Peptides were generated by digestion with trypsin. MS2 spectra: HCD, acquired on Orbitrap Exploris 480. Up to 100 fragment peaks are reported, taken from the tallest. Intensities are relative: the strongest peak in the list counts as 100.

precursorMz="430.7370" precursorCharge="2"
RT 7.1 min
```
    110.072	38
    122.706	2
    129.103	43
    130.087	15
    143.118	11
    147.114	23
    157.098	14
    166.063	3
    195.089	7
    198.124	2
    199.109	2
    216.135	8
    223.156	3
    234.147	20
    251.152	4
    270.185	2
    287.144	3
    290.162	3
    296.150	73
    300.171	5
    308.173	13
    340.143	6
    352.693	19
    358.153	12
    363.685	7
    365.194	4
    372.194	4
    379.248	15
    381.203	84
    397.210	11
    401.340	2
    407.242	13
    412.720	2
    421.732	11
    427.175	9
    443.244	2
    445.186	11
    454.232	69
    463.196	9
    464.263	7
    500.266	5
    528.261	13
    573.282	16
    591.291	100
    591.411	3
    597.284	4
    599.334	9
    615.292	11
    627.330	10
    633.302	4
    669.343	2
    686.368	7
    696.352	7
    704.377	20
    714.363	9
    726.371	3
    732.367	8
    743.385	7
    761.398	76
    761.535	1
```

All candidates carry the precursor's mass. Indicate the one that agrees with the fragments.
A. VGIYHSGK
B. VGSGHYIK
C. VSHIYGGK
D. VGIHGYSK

D, which is VGIHGYSK. Matching b and y ions: 10 for A, 7 for B, 4 for C and 16 for D.

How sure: near certain
Peak labels: 591.29 is y5 | 381.20 is y7^2+ | 761.40 is y7 | 296.15 is y5^2+ | 454.23 is y4 | 129.10 is a2 | 110.07 is immonium H | 147.11 is y1 | 704.38 is y6 | 234.15 is y2 | 352.69 is y6^2+ | 573.28 is y5-H2O | 130.09 is y1-NH3 | 379.25 is a4 | 157.10 is b2 | 407.24 is b4 | 308.17 is int(GIH) | 358.15 is int(HGY) | 421.73 is parent-H2O^2+ | 397.21 is y3 | 445.19 is int(HGYS) | 627.33 is b6 | 599.33 is a6 | 714.36 is b7 | 216.14 is y2-H2O | 743.39 is y7-H2O | 696.35 is b7-H2O | 195.09 is int(HG) | 686.37 is y6-H2O | 464.26 is b5 | 251.15 is int(IH) | 365.19 is int(GIHG) | 372.19 is y7-H2O^2+ | 287.14 is y5-H2O^2+ | 223.16 is int(IH-CO) | 270.19 is b3